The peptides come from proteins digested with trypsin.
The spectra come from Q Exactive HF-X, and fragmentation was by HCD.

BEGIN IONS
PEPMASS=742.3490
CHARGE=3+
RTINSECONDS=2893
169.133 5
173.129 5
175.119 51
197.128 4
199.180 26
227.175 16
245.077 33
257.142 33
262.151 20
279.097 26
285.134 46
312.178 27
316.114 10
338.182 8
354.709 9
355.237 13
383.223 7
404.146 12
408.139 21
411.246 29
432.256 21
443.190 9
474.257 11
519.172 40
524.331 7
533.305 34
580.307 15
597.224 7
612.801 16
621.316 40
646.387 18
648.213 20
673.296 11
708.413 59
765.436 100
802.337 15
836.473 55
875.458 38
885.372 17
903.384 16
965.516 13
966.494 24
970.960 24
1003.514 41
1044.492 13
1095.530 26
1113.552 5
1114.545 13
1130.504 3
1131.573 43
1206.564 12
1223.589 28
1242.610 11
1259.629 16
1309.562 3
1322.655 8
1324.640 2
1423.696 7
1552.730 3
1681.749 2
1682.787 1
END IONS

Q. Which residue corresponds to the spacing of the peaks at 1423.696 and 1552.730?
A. A residue mass of 129.043, that of glutamate (E), matches the observed gap of 129.034.

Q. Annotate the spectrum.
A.
mz,ion
175.119,y1
257.142,a2
285.134,b2
338.182,y2
354.709,y5^2+
443.190,b8-H2O^2+
580.307,y4
673.296,b6
802.337,b7
885.372,b8-H2O
903.384,b8
966.494,y7
970.960,y16^2+
1044.492,y17^2+
1095.530,y8
1130.504,b10
1206.564,y9-NH3
1223.589,y9
1322.655,y10
1423.696,y11
1552.730,y12

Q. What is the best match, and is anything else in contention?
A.
1) HFSTAEETVQEEEKEIYR (confident)

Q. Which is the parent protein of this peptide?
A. Sentrin-specific protease 1 (Senp1, P59110), residues 178 to 195.

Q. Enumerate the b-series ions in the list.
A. b2, b6, b7, b8 and b10.